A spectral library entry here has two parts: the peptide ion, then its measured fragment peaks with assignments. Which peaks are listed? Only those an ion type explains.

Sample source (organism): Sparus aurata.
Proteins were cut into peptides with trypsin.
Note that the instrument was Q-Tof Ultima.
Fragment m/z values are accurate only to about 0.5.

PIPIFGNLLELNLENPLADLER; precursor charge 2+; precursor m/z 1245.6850
175.13 20 y1+
183.16 26 a2+
211.16 57 b2+
308.21 25 b3+
417.27 100 y3+
421.30 11 b4+
514.30 13 y4-H2O+
515.27 16 y4-NH3+
532.31 27 y4+
603.35 26 y5+
625.38 29 b6+
642.40 37 y11++
722.41 19 b7-NH3+
739.45 17 b7+
796.49 24 y7-NH3+
813.51 49 y7+
867.52 22 y15-H2O++
909.50 17 y8-H2O+
910.52 18 y8-NH3+
927.54 56 y8+
1056.60 39 y9+
1169.69 38 y10+
1283.73 62 y11+
1396.83 44 y12+
1397.84 23 y12+ isotope
1525.90 39 y13+
1639.02 40 y14+
Confidence: secure, 99%